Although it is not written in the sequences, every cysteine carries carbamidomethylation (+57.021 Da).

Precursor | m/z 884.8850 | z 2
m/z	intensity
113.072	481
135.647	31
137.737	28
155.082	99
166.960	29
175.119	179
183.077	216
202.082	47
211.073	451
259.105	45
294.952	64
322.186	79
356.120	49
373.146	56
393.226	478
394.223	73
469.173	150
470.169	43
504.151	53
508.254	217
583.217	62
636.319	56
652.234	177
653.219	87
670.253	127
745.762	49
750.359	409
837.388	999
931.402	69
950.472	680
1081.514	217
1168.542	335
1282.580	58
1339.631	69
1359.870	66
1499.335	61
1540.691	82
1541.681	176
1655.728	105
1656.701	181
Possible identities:
#1 (ac)-ADSNGNSMLSNQDAFR 99%
Mass error: +4.1 ppm
Intensity explained: 71%
Backbone bonds with an ion: 14 of 15
From protein: Differentially expressed in FDCP 6 homolog (DEF6, Q9H4E7)
Protein's organism: Homo sapiens
Measured neutral mass: 1767.755 Da
Order not shown by the fragments: S3-N4
Explained peaks: y1 175.12, y2 322.19, y3 393.23, y4 508.25, y5 636.32, y6 750.36, y7 837.39, y8 950.47, y9 1081.51, y10 1168.54, y11 1282.58, y12 1339.63, y14 1540.69, y15 1655.73, b2-H2O 211.07, b5-H2O 469.17, b6-H2O 583.22, b7-H2O 670.25, internal SN 202.08, internal SNG 259.11, internal SNGN 373.15

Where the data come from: Source organism: Homo sapiens. Enzymatic digestion was performed using trypsin. Fragmentation mode: HCD.